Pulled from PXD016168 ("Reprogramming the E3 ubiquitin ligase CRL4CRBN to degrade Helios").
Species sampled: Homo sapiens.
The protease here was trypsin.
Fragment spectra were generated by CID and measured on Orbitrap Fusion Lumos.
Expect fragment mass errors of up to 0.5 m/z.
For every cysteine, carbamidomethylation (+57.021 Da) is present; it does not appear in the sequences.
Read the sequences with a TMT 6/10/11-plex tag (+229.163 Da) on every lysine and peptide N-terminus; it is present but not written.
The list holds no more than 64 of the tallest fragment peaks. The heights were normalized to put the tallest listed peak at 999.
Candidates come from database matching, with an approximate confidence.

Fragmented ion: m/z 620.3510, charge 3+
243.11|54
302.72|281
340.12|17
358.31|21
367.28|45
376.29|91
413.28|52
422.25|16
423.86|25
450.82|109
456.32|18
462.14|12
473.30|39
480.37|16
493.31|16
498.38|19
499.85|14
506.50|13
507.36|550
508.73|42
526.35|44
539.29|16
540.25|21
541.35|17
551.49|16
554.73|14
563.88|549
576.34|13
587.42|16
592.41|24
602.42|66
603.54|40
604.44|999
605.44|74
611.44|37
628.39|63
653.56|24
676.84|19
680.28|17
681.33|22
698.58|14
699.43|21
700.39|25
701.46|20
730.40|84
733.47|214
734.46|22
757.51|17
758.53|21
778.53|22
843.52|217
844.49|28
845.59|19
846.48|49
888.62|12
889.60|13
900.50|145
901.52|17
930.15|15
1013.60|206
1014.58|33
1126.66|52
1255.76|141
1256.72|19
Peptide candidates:
1. DNN(deam)GVIGLLEPMK, fair
2. DN(deam)NGVIGLLEPMK, speculative
Same sequence; the site is what is uncertain.
Source protein: Regulator of chromosome condensation (RCC1, P18754); Residues: 148-160; Taxon: Homo sapiens
Peak annotations, taking the likeliest candidate:
243.11|54 "unknown"
302.72|281 "y3(2+)"
340.12|17 "unknown"
358.31|21 "y1-H2O"
367.28|45 "y4(2+)"
376.29|91 "y1"
413.28|52 "b6-H2O(2+)"
422.25|16 "unknown"
423.86|25 "y5(2+)"
450.82|109 "b7(2+)"
456.32|18 "unknown"
462.14|12 "unknown"
473.30|39 "unknown"
480.37|16 "unknown"
493.31|16 "unknown"
498.38|19 "unknown"
499.85|14 "unknown"
506.50|13 "unknown"
507.36|550 "y2"
508.73|42 "y7(2+)"
526.35|44 "unknown"
539.29|16 "unknown"
540.25|21 "unknown"
541.35|17 "unknown"
551.49|16 "unknown"
554.73|14 "unknown"
563.88|549 "b9(2+)"
576.34|13 "unknown"
587.42|16 "unknown"
592.41|24 "unknown"
602.42|66 "unknown"
603.54|40 "unknown"
604.44|999 "y3"
605.44|74 "y3 isotope"
611.44|37 "unknown"
628.39|63 "b10(2+)"
653.56|24 "unknown"
676.84|19 "unknown"
680.28|17 "unknown"
681.33|22 "unknown"
698.58|14 "unknown"
699.43|21 "unknown"
700.39|25 "unknown"
701.46|20 "unknown"
730.40|84 "b5"
733.47|214 "y4"
734.46|22 "y4 isotope"
757.51|17 "unknown"
758.53|21 "unknown"
778.53|22 "unknown"
843.52|217 "b6"
844.49|28 "b6 isotope"
845.59|19 "unknown"
846.48|49 "y5"
888.62|12 "unknown"
889.60|13 "unknown"
900.50|145 "b7"
901.52|17 "b7 isotope"
930.15|15 "unknown"
1013.60|206 "b8"
1014.58|33 "b8 isotope"
1126.66|52 "b9"
1255.76|141 "b10"
1256.72|19 "b10 isotope"